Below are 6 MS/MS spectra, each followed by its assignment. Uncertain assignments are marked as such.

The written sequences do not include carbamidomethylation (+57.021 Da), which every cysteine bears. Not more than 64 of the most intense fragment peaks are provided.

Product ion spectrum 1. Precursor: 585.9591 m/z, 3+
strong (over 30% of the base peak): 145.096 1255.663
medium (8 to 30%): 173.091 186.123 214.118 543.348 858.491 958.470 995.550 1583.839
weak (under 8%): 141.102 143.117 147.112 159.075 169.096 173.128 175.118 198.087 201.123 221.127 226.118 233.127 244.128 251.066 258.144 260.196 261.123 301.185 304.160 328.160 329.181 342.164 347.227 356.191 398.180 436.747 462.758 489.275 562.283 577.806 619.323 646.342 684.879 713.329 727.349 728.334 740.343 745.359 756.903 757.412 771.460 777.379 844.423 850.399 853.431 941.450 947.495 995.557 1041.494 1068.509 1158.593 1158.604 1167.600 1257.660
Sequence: no peptide assigned
Measured neutral mass: 1754.855 Da

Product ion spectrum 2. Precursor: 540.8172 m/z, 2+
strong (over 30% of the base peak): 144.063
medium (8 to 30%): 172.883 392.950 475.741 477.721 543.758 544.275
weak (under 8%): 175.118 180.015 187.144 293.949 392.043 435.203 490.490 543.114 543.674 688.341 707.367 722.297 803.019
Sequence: no peptide assigned
Measured neutral mass: 1079.620 Da

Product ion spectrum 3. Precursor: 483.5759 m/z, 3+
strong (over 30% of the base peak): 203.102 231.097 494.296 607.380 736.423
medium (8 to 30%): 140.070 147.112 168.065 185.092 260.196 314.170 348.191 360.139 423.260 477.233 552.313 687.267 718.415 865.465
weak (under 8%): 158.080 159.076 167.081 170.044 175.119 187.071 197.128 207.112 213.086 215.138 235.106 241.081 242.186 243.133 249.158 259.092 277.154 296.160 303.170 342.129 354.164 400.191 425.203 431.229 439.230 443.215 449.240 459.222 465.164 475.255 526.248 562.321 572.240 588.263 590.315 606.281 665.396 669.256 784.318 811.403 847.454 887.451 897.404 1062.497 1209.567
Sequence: unknown
Measured neutral mass: 1447.706 Da

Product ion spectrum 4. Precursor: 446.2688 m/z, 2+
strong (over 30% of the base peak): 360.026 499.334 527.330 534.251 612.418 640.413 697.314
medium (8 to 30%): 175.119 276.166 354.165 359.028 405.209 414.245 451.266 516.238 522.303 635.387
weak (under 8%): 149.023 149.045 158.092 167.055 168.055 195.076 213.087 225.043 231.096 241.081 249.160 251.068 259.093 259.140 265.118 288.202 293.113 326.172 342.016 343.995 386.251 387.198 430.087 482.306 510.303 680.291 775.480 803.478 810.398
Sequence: no confident match
Measured neutral mass: 890.523 Da

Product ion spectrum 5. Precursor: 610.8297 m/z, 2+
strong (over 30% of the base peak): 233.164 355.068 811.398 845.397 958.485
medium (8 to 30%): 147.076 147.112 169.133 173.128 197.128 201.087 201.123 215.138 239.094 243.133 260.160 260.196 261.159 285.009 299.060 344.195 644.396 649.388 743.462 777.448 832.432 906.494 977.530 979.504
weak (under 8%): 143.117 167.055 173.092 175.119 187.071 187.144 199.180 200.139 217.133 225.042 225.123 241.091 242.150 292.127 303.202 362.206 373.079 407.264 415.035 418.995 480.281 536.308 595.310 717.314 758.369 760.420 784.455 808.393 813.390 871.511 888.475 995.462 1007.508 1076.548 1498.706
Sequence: ELAEQLEFIK isolated at M+1 [fairly confident, 90%]
Mods: none
Measured neutral mass: 1219.645 Da (M+1 peak)
Interpreted peaks:
y1: 147.11
a2: 215.14
b2-H2O: 225.12
b2: 243.13
y2: 260.20
y3: 407.26
y4: 536.31
y5: 649.39
y6-NH3: 760.42
y6: 777.45
b7: 813.39
y7-H2O: 888.48
y7: 906.49
y8: 977.53

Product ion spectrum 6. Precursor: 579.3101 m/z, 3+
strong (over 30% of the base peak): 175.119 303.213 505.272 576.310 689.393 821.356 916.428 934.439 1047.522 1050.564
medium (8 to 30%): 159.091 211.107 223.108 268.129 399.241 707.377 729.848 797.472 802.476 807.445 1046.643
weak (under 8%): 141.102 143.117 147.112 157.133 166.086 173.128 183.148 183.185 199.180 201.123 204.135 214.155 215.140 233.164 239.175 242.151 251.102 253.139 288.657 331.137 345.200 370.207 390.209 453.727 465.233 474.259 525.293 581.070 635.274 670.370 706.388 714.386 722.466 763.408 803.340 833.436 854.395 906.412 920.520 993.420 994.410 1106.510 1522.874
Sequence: none found
Measured neutral mass: 1734.908 Da

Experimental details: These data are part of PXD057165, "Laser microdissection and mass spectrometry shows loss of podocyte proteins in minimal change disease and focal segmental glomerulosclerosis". The material is from Homo sapiens. FFPE kidney sections on PEN slides, deparaffinized; glomeruli laser-microdissected; proteins extracted by heating at 98°C in Tris/zwittergent, reduced with TCEP, alkylated with iodoacetamide, digested with trypsin/LysC; label-free LC-MS/MS on Q Exactive. Sample details: material: kidney glomeruli (laser-microdissected, FFPE biopsy); clinical group: control (time zero kidney transplant). Proteins were subjected to digestion with trypsin. Spectra from Q Exactive.